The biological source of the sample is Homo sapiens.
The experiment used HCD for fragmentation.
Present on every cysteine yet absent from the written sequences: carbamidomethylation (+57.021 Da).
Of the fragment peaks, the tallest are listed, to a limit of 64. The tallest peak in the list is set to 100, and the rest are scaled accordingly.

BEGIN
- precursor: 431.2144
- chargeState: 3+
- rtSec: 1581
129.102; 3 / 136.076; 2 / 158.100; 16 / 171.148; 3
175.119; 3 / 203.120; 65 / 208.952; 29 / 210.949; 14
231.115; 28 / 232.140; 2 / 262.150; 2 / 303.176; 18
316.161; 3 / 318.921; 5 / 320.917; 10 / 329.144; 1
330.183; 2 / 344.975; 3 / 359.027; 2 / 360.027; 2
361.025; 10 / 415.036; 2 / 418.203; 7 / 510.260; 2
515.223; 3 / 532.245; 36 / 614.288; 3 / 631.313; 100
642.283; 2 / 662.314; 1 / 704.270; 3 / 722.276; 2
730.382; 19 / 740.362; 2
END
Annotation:
y1	175.119
y2	232.140
y3	303.176
y4	418.203
y5	532.245
y6	631.313
y6++	316.161
y7	730.382
y5-NH3	515.223
y6-NH3	614.288
internal MV-CO	203.120
internal MV	231.115
internal VND	329.144
internal MVV	330.183
Sequence: WPFMVVNDAGR (0.90)
Modifications: none | Formula: C59H86N16O15S | Calculated monoisotopic mass: 1290.6179 Da | Bond coverage: 7 of 10 | Source protein: Heat shock cognate 71 kDa protein (HSPA8, P11142) | Residues: 90-100 | Organism: Homo sapiens